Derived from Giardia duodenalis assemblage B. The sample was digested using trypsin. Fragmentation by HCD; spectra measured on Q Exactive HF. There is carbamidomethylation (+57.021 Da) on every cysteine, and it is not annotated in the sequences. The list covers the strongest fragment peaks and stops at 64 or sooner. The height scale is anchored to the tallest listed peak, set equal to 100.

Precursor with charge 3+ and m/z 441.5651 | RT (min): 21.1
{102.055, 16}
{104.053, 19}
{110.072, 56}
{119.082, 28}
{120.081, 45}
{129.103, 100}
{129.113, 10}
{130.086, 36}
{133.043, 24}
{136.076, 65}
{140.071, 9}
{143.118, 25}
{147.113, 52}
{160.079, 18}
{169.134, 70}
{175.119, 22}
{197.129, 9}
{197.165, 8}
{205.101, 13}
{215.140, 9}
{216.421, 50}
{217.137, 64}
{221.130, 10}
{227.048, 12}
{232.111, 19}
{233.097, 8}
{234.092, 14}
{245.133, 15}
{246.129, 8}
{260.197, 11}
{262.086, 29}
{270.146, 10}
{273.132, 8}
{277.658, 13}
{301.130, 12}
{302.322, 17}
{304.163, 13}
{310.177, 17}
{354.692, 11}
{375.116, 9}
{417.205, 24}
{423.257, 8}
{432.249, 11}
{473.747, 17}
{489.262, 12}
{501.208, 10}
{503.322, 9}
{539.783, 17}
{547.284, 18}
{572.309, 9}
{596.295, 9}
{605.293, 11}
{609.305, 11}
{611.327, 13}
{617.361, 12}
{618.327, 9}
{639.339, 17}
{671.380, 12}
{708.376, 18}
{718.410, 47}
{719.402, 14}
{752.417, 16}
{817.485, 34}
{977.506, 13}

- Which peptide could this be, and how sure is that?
  IMTCVTNDKIK
Confidence in the match: 99%

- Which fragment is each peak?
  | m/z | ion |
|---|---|
| 104.053 | Imm-M |
| 129.103 | y1-H2O |
| 130.086 | y1-NH3 |
| 133.043 | Imm-C(cam) |
| 147.113 | y1 |
| 217.137 | a2 |
| 245.133 | b2 |
| 260.197 | y2 |
| 489.262 | y8++ |
| 503.322 | y4 |
| 539.783 | y9++ |
| 596.295 | y10-H2O++ |
| 605.293 | y10++ |
| 617.361 | y5 |
| 718.410 | y6 |
| 817.485 | y7 |
| 977.506 | y8 |

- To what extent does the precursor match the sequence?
  Compared with the calculated m/z (441.5651), the error amounts to +0.1 ppm.